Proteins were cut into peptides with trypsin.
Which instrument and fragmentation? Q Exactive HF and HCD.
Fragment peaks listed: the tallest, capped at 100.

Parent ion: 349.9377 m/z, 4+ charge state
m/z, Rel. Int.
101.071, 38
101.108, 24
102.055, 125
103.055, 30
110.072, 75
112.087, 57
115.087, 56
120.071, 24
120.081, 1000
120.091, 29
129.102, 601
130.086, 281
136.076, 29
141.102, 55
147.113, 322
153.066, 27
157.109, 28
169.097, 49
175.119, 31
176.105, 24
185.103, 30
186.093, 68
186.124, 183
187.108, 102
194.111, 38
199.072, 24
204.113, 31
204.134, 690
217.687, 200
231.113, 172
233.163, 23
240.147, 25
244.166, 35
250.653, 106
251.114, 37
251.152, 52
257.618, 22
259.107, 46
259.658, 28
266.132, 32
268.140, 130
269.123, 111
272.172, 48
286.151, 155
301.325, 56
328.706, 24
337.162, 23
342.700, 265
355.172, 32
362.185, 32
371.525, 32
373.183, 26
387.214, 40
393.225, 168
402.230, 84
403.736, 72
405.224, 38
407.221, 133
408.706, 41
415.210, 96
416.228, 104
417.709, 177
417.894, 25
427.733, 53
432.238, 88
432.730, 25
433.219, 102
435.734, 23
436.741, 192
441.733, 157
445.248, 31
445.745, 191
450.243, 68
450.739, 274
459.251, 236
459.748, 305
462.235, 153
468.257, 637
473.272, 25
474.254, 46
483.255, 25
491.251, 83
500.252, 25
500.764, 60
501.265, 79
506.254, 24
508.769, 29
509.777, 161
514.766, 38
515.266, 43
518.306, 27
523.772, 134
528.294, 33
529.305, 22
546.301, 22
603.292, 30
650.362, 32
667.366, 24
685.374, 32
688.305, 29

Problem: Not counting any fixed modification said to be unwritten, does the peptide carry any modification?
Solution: No modification to report.

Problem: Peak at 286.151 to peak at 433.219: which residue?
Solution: The spacing comes out at 147.068. That corresponds to phenylalanine (F), residue mass 147.068.

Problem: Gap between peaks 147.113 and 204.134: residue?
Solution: The gap is 57.021, which matches glycine (G), residue mass 57.021.

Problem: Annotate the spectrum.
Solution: 147.113 (y1+ +K) | 204.134 (y2+ +G) | 176.105 (y3++ +F) | 286.151 (b2+ +ER) | 433.219 (b3+ +F) | 546.301 (b4+ +I) | 416.228 (b6++ +RE) | 459.748 (b7++ +S) | 523.772 (b8++ +Q) | 129.102 (y1-H2O+) | 130.086 (y1-NH3+) | 186.124 (y2-H2O+) | 187.108 (y2-NH3+) | 462.235 (y4-NH3+) | 417.709 (y7-NH3++) | 474.254 (y8-NH3++) | 268.140 (b2-H2O+) | 269.123 (b2-NH3+) | 415.210 (b3-H2O+) | 528.294 (b4-H2O+) | 685.374 (b5-NH3+) | 342.700 (b5-H2O++) | 407.221 (b6-H2O++) | 450.739 (b7-H2O++) | 514.766 (b8-H2O++) | 102.055 (a1+) | 405.224 (a3+) | 518.306 (a4+) | 355.172 (internal-RES-H2O) | 373.183 (internal-RES) | 101.071 (imm(Q)) | 101.108 (imm(K)) | 112.087 (imm(R-NH3)) | 120.081 (imm(F)) | 515.266 (b8-H2O++ M+1)

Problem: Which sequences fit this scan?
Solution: ERFIRESQFGK
How sure: very high